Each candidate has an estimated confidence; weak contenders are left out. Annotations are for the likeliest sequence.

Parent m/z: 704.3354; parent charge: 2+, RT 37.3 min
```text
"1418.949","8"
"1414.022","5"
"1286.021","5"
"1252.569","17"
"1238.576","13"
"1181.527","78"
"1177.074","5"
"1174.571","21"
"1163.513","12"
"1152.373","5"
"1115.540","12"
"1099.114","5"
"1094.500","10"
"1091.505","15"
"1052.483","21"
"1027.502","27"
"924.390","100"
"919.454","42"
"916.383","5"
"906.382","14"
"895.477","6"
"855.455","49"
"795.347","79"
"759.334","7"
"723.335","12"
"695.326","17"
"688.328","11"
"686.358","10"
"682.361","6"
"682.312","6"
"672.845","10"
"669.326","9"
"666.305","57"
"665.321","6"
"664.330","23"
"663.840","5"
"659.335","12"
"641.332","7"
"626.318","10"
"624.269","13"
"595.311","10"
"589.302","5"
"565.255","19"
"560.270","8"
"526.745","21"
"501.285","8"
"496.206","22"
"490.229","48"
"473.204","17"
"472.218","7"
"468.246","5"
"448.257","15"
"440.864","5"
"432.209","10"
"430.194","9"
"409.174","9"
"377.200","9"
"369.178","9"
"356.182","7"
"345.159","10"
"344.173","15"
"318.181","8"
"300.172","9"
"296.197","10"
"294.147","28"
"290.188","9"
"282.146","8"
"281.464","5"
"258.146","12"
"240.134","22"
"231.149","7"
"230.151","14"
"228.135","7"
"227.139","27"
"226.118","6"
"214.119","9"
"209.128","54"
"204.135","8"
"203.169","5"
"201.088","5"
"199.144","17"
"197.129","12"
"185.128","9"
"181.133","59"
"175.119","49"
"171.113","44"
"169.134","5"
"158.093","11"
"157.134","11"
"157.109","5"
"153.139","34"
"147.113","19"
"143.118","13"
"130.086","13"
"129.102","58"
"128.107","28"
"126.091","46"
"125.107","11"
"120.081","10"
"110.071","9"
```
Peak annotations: a1 128.107, y1-H2O 157.109, y1-NH3 158.093, y1 175.119, a2 199.144, b2-H2O 209.128, b2 227.139, b3 356.182, y3 377.200, y4-H2O 490.229, y9^2 526.745, y5 565.255, b5-H2O 595.311, y6 666.305, precursor-H2O^2 695.326, y7 795.347, y8-H2O 906.382, y8 924.390, y9 1052.483, y10-H2O 1163.513, y10 1181.527, y11 1252.569
Likeliest peptide: [Acetyl]-LAEKEETGMAMR
Confidence: 99%
Other possibilities: none close
Mods: acetylation on the N-terminus | Calculated mass: 1406.6534 Da | Mass error: +2.0 ppm | Bonds covered: 9 of 11 | Order not shown by the fragments: G8-M9, A10-M11

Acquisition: Origin (species): Homo sapiens. Sample conditions: clinical group: histologically normal; time: adult; material: testis; extract: SDS-PAGE gel protein fractionation; method: gel fractionation, LTQ Orbitrap Elite; fraction: 10. Proteins were subjected to digestion with trypsin. The spectra were recorded with HCD fragmentation.